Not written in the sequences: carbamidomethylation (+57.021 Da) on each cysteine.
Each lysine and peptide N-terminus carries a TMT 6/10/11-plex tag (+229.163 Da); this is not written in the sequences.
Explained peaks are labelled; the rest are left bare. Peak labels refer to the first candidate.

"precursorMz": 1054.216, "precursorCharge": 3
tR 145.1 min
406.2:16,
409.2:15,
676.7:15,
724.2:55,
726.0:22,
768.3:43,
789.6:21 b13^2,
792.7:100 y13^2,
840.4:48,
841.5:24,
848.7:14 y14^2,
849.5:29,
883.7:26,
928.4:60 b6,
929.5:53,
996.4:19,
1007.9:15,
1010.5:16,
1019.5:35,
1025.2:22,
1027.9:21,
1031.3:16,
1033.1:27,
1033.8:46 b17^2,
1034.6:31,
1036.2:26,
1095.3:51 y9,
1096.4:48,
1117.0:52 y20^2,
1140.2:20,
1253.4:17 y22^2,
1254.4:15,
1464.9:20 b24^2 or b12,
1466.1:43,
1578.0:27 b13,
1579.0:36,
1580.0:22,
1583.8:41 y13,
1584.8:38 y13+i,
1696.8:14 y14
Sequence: IQLACLPPAGTILPNNYPCYVTGWGR
Certainty: 0.60
Other candidates: none in contention

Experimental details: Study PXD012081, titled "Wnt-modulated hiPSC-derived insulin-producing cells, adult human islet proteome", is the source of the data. The origin of the sample is Homo sapiens. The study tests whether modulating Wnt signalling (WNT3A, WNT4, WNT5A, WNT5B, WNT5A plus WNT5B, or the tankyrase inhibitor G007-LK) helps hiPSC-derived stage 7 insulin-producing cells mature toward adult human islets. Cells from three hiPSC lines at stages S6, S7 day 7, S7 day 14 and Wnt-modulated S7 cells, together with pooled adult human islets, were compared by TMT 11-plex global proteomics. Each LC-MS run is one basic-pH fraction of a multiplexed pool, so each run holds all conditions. Sample conditions: run type: fraction series; material: hiPSC-derived pancreatic endocrine cells and adult pancreatic islets (mixed in TMT pool); extract: basic pH reversed-phase peptide fraction. Digested with trypsin. Instrument and fragmentation method: Orbitrap Fusion, CID. Fragment tolerance: 0.5 m/z.